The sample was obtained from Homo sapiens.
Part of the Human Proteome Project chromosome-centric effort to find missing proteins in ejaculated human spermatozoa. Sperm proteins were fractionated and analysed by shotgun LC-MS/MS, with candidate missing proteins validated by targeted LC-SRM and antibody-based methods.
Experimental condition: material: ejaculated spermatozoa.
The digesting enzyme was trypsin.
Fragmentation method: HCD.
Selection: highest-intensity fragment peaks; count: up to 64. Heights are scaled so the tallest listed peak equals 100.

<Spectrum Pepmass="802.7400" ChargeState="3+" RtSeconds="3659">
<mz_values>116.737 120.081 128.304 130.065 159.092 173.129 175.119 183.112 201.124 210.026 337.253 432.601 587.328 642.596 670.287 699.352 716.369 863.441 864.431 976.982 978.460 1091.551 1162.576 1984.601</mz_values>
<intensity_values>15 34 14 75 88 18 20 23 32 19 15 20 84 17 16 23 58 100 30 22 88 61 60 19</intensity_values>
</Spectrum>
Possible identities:
1. VTVATC[Carbamidomethyl]ALNQWALDFEGNLQR, 90%
PTMs: carbamidomethylation on C6
Calculated monoisotopic mass: 2405.1798 Da
Explained intensity: 72%
Bonds covered: 8 of 20
Observed mass: 2405.198 Da
Stretches of unproven order: V1-T2, V3-W11, G17-Q20
Interpreted peaks:
- 120.081: imm. F
- 159.092: imm. W
- 173.129: a2
- 175.119: y1
- 183.112: b2-H2O
- 201.124: b2
- 587.328: y5
- 699.352: y6-NH3
- 716.369: y6
- 863.441: y7
- 978.460: y8
- 1091.551: y9
- 1162.576: y10